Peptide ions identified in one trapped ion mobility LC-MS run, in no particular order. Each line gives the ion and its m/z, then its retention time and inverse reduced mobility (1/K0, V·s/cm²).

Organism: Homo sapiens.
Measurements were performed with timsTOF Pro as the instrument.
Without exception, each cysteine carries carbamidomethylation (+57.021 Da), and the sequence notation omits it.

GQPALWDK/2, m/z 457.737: 35.5 min, 1/K0 0.780
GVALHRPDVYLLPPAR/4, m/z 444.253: 53.5 min, 1/K0 0.789
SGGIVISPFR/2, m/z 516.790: 57.6 min, 1/K0 0.835
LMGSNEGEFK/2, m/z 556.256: 32.8 min, 1/K0 0.869
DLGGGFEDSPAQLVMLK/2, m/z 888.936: 85.9 min, 1/K0 1.099
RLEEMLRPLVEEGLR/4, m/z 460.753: 66.6 min, 1/K0 0.789
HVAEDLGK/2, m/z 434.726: 7.6 min, 1/K0 0.805
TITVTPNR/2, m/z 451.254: 24.9 min, 1/K0 0.787
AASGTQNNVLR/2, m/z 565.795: 19.2 min, 1/K0 0.863
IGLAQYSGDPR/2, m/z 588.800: 40.0 min, 1/K0 0.900
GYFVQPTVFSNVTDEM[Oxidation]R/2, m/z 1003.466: 71.7 min, 1/K0 1.197
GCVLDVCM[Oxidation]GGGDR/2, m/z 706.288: 38.1 min, 1/K0 0.960
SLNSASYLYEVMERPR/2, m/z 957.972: 65.0 min, 1/K0 1.217
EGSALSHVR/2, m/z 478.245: 13.8 min, 1/K0 0.823
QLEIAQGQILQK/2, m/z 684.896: 51.6 min, 1/K0 0.997
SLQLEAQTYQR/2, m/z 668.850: 39.9 min, 1/K0 0.937
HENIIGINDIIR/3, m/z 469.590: 61.4 min, 1/K0 0.790
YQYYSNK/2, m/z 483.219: 19.0 min, 1/K0 0.832
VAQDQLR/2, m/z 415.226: 15.3 min, 1/K0 0.782
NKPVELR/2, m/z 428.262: 25.5 min, 1/K0 0.803
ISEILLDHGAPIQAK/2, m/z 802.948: 52.6 min, 1/K0 1.104
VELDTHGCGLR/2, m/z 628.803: 32.1 min, 1/K0 0.939
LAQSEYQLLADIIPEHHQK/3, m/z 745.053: 71.2 min, 1/K0 0.913
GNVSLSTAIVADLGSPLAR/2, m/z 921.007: 86.6 min, 1/K0 1.134
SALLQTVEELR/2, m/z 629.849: 67.6 min, 1/K0 0.943
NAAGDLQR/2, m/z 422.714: 11.7 min, 1/K0 0.762
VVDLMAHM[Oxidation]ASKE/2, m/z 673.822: 30.7 min, 1/K0 0.975
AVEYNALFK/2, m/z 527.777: 52.0 min, 1/K0 0.858
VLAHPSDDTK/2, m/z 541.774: 11.6 min, 1/K0 0.861
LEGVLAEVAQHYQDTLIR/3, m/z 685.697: 82.5 min, 1/K0 0.878
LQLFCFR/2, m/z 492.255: 68.9 min, 1/K0 0.835
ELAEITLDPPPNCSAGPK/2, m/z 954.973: 58.8 min, 1/K0 1.108
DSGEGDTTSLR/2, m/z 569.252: 21.9 min, 1/K0 0.862
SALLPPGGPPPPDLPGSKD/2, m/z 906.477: 64.2 min, 1/K0 1.111
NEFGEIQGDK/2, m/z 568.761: 33.1 min, 1/K0 0.873
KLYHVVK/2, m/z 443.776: 2.4 min, 1/K0 0.801
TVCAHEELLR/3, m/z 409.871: 28.9 min, 1/K0 0.783
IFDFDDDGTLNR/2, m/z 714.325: 63.5 min, 1/K0 0.994
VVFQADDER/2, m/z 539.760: 30.6 min, 1/K0 0.862
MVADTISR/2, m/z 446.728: 27.2 min, 1/K0 0.801
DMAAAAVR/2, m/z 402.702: 24.7 min, 1/K0 0.761
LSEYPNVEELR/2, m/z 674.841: 52.0 min, 1/K0 0.960
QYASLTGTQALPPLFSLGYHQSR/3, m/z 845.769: 82.3 min, 1/K0 1.072
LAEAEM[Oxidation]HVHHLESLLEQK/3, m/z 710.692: 49.5 min, 1/K0 0.942
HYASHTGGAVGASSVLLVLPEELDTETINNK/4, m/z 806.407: 80.6 min, 1/K0 1.089
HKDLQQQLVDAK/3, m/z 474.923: 26.2 min, 1/K0 0.795
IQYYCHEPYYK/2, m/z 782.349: 35.5 min, 1/K0 1.027
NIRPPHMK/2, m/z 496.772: 15.2 min, 1/K0 0.865
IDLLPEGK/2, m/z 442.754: 48.8 min, 1/K0 0.793
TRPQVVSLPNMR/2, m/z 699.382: 43.0 min, 1/K0 0.977
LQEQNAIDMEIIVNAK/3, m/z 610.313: 70.0 min, 1/K0 0.890
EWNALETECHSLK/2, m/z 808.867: 44.8 min, 1/K0 1.092